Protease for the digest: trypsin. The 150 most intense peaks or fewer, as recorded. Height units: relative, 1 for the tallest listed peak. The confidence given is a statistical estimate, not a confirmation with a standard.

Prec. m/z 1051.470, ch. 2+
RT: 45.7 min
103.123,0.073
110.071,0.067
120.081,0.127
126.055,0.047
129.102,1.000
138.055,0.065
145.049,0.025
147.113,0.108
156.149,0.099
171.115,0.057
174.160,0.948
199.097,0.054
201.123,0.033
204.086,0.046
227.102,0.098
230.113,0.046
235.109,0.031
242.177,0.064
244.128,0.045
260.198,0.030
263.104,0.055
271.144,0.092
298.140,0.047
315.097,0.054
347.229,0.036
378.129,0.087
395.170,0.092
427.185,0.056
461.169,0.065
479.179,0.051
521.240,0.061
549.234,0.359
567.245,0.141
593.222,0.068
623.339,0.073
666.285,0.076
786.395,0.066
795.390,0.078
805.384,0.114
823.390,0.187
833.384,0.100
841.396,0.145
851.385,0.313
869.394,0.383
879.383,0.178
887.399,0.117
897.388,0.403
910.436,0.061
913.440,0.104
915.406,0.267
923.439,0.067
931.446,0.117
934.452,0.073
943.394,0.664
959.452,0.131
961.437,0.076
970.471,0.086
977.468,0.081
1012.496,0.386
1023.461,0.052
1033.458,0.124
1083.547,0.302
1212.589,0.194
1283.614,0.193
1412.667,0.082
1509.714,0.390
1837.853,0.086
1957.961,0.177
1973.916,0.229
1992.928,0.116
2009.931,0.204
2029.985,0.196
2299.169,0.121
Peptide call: FDDTNPEAEAPEYFESIK (99%)
Modifications: none
Share of listed intensity explained: 31%
Cleavages seen: 14 of 17
Peak labels:
m/z 120.081: imm. F
m/z 129.102: y1-H2O
m/z 147.113: y1
m/z 235.109: a2
m/z 260.198: y2
m/z 263.104: b2
m/z 298.140: int PEA
m/z 347.229: y3
m/z 378.129: b3
m/z 427.185: int PEAE
m/z 461.169: b4-H2O
m/z 479.179: b4
m/z 593.222: b5
m/z 623.339: y5
m/z 786.395: y6
m/z 1012.496: y8
m/z 1083.547: y9
m/z 1212.589: y10
m/z 1283.614: y11
m/z 1412.667: y12
m/z 1509.714: y13